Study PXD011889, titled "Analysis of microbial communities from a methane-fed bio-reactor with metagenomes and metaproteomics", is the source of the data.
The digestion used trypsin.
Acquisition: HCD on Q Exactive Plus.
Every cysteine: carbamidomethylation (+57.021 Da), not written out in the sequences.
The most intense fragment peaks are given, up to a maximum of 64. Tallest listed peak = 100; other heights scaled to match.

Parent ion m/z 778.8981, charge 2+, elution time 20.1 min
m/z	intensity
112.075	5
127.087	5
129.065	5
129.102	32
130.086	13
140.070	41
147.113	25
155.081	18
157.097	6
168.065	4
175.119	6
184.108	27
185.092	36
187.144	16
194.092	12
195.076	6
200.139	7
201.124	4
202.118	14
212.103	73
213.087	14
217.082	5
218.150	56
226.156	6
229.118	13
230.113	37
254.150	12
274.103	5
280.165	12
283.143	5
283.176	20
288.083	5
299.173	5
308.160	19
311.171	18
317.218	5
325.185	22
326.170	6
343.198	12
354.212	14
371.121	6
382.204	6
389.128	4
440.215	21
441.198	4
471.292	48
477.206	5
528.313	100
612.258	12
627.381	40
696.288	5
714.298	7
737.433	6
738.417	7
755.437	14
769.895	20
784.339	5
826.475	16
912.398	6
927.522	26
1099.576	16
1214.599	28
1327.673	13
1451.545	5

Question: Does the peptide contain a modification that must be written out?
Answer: No, none to report.

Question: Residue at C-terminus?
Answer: Lysine (K).

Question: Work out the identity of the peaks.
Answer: y1 (147.113), y2 (218.150), y3 (317.218), y5 (471.292), y6 (528.313), y7 (627.381), y8 (755.437), y9 (826.475), y10 (927.522), y12 (1099.576), y13 (1214.599), y14 (1327.673), b2 (230.113), b3 (343.198), y1-18 (129.102), y1-17 (130.086), y2-18 (200.139), y2-17 (201.124), y8-17 (738.417), b2-18 (212.103), b2-17 (213.087), b3-18 (325.185), b3-17 (326.170), b4-18 (440.215), b4-17 (441.198), b6-18 (612.258), b7-17 (714.298), b8-18 (784.339), b9-18 (912.398), a2 (202.118), precursor-18^2 (769.895), int GP-28 (127.087), int GP (155.081), int VG (157.097), int DT (217.082), int ID (229.118), int VGP (254.150), int GDT (274.103), int DGD (288.083), int AQV (299.173), int VGPG (311.171), int DGDT (389.128)

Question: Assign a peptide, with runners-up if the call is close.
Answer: QTIDGDTAQVGPGVAK
Estimated confidence: 99%